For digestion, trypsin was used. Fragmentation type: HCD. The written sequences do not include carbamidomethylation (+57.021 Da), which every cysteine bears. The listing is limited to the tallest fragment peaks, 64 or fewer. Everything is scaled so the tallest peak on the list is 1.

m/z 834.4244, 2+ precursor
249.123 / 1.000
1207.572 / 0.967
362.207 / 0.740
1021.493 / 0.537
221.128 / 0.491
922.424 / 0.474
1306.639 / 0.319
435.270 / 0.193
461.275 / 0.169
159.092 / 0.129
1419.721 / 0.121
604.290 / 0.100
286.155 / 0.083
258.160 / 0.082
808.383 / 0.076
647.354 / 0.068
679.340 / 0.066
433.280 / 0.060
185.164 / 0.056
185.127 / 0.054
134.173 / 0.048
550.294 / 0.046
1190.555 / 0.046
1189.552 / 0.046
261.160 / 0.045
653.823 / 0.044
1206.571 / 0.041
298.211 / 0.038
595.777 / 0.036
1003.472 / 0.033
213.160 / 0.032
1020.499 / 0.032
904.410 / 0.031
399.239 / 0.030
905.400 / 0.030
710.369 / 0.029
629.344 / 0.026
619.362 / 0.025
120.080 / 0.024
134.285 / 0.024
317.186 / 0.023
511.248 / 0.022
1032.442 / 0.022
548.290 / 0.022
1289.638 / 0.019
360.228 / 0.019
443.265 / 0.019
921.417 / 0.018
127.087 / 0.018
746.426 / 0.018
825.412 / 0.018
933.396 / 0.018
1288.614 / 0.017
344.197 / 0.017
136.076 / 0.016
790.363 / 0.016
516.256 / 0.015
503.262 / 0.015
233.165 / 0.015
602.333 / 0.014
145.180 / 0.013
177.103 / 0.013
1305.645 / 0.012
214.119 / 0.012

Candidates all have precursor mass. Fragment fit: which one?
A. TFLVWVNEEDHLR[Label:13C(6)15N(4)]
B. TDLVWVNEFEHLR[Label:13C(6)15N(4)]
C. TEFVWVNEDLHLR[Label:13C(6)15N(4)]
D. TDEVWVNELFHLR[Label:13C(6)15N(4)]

TFLVWVNEEDHLR[Label:13C(6)15N(4)], choice A.

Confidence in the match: 99%
Interpreted peaks:
185.127 y1
298.211 y2
435.270 y3
550.294 y4
679.340 y5
808.383 y6
922.424 y7
1021.493 y8
511.248 y8++
1207.572 y9
604.290 y9++
1306.639 y10
653.823 y10++
1419.721 y11
710.369 y11++
249.123 b2
362.207 b3
461.275 b4
647.354 b5
746.426 b6
790.363 y6-H2O
904.410 y7-H2O
905.400 y7-NH3
1189.552 y9-H2O
1190.555 y9-NH3
595.777 y9-NH3++
344.197 b3-H2O
443.265 b4-H2O
629.344 b5-H2O
221.128 a2
433.280 a4
619.362 a5
825.412 parent-H2O++
185.164 int LV-CO
213.160 int LV
214.119 int VN
233.165 int FL-CO
258.160 int VW-CO
261.160 int FL
286.155 int VW
360.228 int FLV
399.239 int LVW
120.080 imm(F)
159.092 imm(W)